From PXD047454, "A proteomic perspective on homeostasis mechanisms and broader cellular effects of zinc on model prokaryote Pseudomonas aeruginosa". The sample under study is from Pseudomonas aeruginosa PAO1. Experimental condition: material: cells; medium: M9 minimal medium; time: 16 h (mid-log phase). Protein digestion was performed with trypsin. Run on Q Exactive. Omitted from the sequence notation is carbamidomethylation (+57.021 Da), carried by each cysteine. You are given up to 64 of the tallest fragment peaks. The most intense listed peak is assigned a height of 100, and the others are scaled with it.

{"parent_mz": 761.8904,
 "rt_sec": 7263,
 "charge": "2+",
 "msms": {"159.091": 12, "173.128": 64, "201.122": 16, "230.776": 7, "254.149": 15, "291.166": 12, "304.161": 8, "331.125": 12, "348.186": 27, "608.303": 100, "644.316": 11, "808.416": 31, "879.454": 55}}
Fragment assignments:
ion	m/z
a2	173.128
b2	201.122
y3	291.166
int(TDN)	331.125
y4	348.186
y6	608.303
b6	644.316
y8	808.416
y9	879.454
Candidate peptides:
- SITDNLASLPYGSGK (confidence 90%)
Molecular formula: C66H107N17O24; Monoisotopic mass: 1521.7675 Da; Matched intensity: 89%; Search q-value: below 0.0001; Protein: B-type flagellar hook-associated protein 2 (fliD, Q9K3C5); Position in protein: 458-472; Protein's organism: Pseudomonas aeruginosa; Precursor neutral mass: 1521.766 Da; Stretches of unproven order: S1-I2, T3-L6, S8-L9, P10-Y11, S13-K15